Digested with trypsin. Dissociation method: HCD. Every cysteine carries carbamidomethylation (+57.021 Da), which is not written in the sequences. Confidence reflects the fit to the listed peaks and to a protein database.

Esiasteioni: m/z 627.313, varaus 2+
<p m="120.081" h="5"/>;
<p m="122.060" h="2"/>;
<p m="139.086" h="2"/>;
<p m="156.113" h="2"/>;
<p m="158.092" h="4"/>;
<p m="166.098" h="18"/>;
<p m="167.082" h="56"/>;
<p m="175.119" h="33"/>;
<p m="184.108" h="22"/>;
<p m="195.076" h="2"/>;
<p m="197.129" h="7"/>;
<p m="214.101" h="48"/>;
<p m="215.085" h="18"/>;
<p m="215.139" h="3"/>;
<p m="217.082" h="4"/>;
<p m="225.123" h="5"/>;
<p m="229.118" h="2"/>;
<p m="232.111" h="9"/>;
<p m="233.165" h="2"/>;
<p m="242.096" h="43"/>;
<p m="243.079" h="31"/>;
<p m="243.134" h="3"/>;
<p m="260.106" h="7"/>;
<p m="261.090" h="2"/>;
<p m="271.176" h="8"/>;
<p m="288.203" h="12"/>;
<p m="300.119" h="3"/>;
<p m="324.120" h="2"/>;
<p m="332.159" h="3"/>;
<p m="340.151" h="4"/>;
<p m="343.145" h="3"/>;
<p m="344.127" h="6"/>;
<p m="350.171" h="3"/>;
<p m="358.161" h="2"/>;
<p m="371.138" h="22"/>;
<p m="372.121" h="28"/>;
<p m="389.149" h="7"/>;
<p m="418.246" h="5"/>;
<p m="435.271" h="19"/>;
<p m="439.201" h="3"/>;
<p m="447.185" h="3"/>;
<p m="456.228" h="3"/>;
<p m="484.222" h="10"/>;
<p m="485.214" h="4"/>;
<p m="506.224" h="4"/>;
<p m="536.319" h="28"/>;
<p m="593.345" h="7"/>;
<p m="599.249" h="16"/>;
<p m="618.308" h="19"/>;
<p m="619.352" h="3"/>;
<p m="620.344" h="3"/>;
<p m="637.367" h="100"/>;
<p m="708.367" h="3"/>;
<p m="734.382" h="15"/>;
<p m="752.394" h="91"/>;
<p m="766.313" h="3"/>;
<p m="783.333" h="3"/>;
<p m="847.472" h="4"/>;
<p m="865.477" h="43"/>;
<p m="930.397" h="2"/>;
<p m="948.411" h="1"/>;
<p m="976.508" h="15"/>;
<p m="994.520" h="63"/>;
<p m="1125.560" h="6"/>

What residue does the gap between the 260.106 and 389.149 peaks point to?
A difference of 129.043 is observed; it matches glutamate (E), residue mass 129.043.

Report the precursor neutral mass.
By the relation M = (m/z − 1.00728) × 2, M is 1252.611 Da.

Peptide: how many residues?
Residues: 10.

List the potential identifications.
QMELDTTFLR
Match probability: 0.99

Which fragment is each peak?
y1 at 175.119 | y2 at 288.203 | y3 at 435.271 | y4 at 536.319 | y5 at 637.367 | y6 at 752.394 | y7 at 865.477 | y8 at 994.520 | y9 at 1125.560 | b2 at 260.106 | b3 at 389.149 | y1-NH3 at 158.092 | y2-NH3 at 271.176 | y3-NH3 at 418.246 | y5-H2O at 619.352 | y5-NH3 at 620.344 | y6-H2O at 734.382 | y7-H2O at 847.472 | y8-H2O at 976.508 | b2-H2O at 242.096 | b2-NH3 at 243.079 | b3-H2O at 371.138 | b3-NH3 at 372.121 | b4-H2O at 484.222 | b5-H2O at 599.249 | b8-H2O at 948.411 | a2 at 232.111 | p-H2O(2+) at 618.308 | internal EL-CO at 215.139 | internal DT at 217.082 | internal EL-H2O at 225.123 | internal LD at 229.118 | internal EL at 243.134 | internal ME at 261.090 | internal TTF-H2O at 332.159 | internal ELD-H2O at 340.151 | internal TTF at 350.171 | internal ELD at 358.161 | immonium F at 120.081